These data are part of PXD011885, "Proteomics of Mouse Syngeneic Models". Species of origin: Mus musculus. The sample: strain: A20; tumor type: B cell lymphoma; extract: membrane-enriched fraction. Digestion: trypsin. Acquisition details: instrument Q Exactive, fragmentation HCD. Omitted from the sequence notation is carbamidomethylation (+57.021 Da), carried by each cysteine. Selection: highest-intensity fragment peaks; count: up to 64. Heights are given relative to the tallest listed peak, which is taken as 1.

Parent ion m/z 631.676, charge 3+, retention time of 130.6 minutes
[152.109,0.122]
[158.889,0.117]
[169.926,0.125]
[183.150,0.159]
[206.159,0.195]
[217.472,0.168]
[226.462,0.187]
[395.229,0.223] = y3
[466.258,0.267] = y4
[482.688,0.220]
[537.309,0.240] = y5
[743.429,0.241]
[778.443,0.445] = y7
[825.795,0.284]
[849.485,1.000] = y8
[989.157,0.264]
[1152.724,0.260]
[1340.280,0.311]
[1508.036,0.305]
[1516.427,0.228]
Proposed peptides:
1. ELQGSLDSTLAQLAAFTK	probable, 90%
Theoretical neutral mass: 1891.9891 Da
Intensity explained: 41%
Protein's organism: Mus musculus
Residues the ladder does not order: E1-L10, Q12-L13, F16-K18